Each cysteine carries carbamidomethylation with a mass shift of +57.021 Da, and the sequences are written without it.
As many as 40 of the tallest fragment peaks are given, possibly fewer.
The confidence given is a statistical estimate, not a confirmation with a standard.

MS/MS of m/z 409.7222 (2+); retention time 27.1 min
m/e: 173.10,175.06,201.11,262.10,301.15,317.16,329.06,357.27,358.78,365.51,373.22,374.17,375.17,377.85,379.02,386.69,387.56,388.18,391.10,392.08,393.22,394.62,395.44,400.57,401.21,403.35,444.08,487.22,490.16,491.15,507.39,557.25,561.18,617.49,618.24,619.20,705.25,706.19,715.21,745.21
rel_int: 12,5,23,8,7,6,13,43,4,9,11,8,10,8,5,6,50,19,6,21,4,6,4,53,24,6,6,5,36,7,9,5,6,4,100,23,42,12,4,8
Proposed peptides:
1. ISGAN[Deamidated]LSR (confidence 0.99)
Formula: C33H59N11O13 | Error: +0.6 ppm | Share of listed intensity explained: 57% | Protein: Dihydrolipoyllysine-residue acetyltransferase component of pyruvate dehydrogenase complex (aceF, P06959) | Location: 411-418 | Neutral mass: 817.430 Da | Residues the ladder does not order: none
Labelled peaks:
a2	173.10
y1	175.06
b2	201.11
y2	262.10
b4	329.06
y3	375.17
precursor-H2O++	400.57
b5	444.08
y4	490.16
y4 13C	491.15
b6	557.25
y5	561.18
y6	618.24
y6 13C	619.20
y7	705.25
y7 13C	706.19

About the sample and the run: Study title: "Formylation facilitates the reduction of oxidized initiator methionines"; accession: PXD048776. The specimen is from Escherichia coli. Sample details: method: C18 nanoLC, Orbitrap Fusion Lumos, positive mode, DDA CID. Proteolytic enzyme: trypsin. Frag. method: CID. Fragment m/z values are accurate only to about 0.5.